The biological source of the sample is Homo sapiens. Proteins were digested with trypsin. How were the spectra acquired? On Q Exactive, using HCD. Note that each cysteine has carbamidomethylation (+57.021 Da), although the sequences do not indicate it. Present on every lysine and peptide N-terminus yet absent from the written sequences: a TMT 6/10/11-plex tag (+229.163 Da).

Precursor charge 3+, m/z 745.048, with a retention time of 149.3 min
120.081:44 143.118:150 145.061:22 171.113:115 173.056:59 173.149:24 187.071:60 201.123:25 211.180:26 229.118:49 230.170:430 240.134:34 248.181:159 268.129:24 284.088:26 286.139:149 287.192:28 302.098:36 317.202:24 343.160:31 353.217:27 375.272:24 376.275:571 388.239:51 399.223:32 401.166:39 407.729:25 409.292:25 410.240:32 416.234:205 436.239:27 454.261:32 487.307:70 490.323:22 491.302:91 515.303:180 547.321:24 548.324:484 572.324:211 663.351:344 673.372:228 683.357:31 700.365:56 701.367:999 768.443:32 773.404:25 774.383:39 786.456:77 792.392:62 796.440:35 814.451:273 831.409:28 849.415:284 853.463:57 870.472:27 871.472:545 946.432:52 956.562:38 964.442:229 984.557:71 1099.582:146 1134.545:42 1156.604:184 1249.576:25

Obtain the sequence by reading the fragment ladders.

Precursor (3+) at m/z 745.048: neutral mass 2232.122 Da.

y ions read from the C-terminal end; the starting point is water plus a proton (19.018):
y1 376.275: +357.257 = K(+229.16)
y2 491.302: +115.027 = D
y3 548.324: +57.022 = G
y4 663.351: +115.027 = D
y5 792.392: +129.041 = E
y6 849.415: +57.023 = G
y7 964.442: +115.027 = D
y9 1134.545: +170.103 = possibly A + V, or G + L/I (order not shown)
y10 1249.576: +115.031 = D
From the final y ion to the full peptide (MH+): 983.55 = a stretch of undetermined residues

b ions read from the N-terminal end; the starting point is a proton (1.007):
b1 287.192: +286.185 = G with the terminal +229.16
b2 416.234: +129.042 = E
b3 515.303: +99.069 = V
b4 572.324: +57.021 = G
b5 701.367: +129.043 = E
b6 814.451: +113.084 = L/I
b7 871.472: +57.021 = G
b8 984.557: +113.085 = L/I
b9 1099.582: +115.025 = D
b10 1156.604: +57.022 = G

The complement of y 964.442 lies 113.09 from b 1156.604: L/I

The matched peptide reads GEVGEIGLDGLDGEDGDK and has a calculated mass of 2232.116 Da. Caveat: nothing in these steps tells L from I.

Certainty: firm
Fragment matches:
internal-IG-CO	143.118
internal-DG-CO	145.061
internal-IG	171.113
internal-DG	173.056
internal-GE	187.071
internal-EV-CO	201.123
internal-EV	229.118
whole tag	230.170
internal-EVG-H2O	268.129
internal-DGE-H2O	284.088
internal-EVG	286.139
b1	287.192
internal-DGE	302.098
internal-GLDG	343.160
y1	376.275
a2	388.239
internal-VGEI	399.223
internal-DGLD	401.166
b2	416.234
a3	487.307
y2	491.302
b3	515.303
y3	548.324
b4	572.324
y4	663.351
a5	673.372
b5-H2O	683.357
b5	701.367
y5-H2O	774.383
a6	786.456
y5	792.392
b6-H2O	796.440
b6	814.451
y14 2+	831.409
y6	849.415
b7-H2O	853.463
b7	871.472
y7-H2O	946.432
a8	956.562
y7	964.442
b8	984.557
b9	1099.582
y9	1134.545
b10	1156.604
y10	1249.576